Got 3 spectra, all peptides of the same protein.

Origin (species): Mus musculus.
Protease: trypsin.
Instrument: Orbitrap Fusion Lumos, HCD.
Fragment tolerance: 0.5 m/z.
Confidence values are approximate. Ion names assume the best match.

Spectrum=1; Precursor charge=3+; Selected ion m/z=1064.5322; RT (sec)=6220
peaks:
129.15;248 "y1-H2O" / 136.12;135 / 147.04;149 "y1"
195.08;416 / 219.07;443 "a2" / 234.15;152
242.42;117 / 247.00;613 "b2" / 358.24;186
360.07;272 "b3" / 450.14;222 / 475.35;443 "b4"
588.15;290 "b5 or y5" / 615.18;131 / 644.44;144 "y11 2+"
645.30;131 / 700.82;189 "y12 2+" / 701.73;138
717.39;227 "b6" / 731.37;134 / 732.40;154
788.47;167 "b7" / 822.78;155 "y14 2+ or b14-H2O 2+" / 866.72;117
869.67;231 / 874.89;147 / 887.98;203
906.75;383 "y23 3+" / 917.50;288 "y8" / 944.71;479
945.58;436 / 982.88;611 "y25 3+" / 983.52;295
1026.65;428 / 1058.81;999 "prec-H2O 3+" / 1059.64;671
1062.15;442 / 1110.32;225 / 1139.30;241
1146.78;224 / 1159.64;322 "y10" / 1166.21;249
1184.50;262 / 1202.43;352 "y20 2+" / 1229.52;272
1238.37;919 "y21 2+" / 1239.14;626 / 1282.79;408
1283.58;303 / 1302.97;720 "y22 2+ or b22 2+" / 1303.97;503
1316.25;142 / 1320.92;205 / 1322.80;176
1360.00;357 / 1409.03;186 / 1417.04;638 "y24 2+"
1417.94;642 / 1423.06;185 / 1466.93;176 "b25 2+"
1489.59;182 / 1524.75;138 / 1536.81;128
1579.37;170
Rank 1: DMIDLEANFEKIENELKEINTNQEALK (99%)

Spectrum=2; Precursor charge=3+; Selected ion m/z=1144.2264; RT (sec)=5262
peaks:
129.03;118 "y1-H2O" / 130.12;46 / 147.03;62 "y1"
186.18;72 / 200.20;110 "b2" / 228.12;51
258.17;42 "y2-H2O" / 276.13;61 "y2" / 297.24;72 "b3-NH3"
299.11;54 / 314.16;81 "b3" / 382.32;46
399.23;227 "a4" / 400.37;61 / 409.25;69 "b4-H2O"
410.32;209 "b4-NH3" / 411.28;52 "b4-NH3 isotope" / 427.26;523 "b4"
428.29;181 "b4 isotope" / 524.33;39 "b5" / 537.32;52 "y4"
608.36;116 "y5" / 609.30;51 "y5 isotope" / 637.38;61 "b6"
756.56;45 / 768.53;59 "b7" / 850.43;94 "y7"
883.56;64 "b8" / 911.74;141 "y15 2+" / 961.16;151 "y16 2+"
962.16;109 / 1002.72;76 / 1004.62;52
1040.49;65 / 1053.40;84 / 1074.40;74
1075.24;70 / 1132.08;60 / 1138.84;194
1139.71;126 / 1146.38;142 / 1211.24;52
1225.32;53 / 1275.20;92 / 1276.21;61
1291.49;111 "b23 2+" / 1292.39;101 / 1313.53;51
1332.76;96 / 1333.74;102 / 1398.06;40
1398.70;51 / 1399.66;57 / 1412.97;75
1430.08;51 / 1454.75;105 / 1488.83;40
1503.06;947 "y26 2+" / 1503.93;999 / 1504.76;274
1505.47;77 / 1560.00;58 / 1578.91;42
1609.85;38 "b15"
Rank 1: KANIPIMDTGENPEVPFPRDMIDLEANFEK (99%)

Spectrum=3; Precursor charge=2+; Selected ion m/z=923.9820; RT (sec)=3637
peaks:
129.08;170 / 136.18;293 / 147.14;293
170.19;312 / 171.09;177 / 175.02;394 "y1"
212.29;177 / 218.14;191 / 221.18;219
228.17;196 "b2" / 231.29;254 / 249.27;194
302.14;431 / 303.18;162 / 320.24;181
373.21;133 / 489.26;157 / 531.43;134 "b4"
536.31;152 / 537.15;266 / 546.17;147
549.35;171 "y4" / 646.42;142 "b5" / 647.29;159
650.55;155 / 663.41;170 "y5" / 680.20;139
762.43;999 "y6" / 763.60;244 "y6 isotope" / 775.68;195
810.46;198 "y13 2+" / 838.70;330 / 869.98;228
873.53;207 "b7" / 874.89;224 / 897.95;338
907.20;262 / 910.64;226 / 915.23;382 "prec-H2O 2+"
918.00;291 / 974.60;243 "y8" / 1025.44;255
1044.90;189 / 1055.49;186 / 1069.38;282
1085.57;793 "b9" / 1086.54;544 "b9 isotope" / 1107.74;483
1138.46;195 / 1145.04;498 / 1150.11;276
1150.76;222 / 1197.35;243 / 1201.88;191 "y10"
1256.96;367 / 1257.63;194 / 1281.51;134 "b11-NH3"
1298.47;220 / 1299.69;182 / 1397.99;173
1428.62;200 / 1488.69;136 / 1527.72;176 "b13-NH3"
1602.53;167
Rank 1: VQFRDLNPDVNVFQR (99%)

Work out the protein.
V-type proton ATPase 116 kDa subunit a 1 (Atp6v0a1, Q9Z1G4).

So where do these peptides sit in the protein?
VQFRDLNPDVNVFQR (35-49), KANIPIMDTGENPEVPFPRDMIDLEANFEK (74-103), DMIDLEANFEKIENELKEINTNQEALK (93-119).

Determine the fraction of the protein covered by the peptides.
Residues covered: 61; residues in the protein: 839; coverage: 7%.